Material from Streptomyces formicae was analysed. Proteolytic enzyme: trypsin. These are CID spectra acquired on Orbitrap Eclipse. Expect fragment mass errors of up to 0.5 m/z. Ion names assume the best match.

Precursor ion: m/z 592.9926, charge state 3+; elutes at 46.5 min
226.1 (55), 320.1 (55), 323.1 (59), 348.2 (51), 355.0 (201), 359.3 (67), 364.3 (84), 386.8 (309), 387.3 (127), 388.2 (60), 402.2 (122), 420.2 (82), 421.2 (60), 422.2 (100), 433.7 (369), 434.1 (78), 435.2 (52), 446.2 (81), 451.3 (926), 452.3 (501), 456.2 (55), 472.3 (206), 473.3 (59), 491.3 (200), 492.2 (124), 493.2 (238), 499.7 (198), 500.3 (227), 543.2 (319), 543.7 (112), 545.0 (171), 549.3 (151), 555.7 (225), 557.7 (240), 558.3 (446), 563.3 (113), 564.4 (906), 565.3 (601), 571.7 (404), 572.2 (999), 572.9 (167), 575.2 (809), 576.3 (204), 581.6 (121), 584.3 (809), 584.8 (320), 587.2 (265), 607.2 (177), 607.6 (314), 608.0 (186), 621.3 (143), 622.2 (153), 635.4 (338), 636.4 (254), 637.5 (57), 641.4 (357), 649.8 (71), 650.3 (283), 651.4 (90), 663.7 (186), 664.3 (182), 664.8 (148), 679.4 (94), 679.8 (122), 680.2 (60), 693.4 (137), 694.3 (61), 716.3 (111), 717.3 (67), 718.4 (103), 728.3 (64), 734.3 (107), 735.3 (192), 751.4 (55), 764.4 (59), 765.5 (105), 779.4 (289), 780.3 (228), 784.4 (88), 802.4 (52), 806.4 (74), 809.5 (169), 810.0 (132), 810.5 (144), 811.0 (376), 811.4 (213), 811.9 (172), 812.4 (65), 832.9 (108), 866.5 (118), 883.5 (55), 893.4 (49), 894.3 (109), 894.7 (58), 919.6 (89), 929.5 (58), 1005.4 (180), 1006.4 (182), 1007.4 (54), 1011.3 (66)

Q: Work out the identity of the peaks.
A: 451.3 (y1 +K(tmtpro)), 226.1 (y1++), 564.4 (y2 +L), 635.4 (y3 +A), 386.8 (y4++ +H), 499.7 (y6++ +PE), 679.8 (y9++ +TEE), 420.2 (b1 +(tmtpro)-D), 650.3 (b3 +TE), 779.4 (b4 +E), 1005.4 (b6 +PE), 572.2 (b7++ +H), 607.6 (b8++ +A), 664.3 (b9++ +L), 883.5 (y5-H2O), 751.4 (a4), 587.2 (precursor-H2O+++), 651.4 (b3 M+1)

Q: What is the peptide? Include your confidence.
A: (tmtpro)-DTEEPEHALK(tmtpro), probability 0.99

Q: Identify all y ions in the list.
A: y1, y2, y3, y4, y6 and y9.

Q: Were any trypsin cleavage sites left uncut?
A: Zero missed sites.

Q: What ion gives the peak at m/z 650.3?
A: That's b3 at m/z 650.3, in other words the first 3 residues (DTE), charge 1+.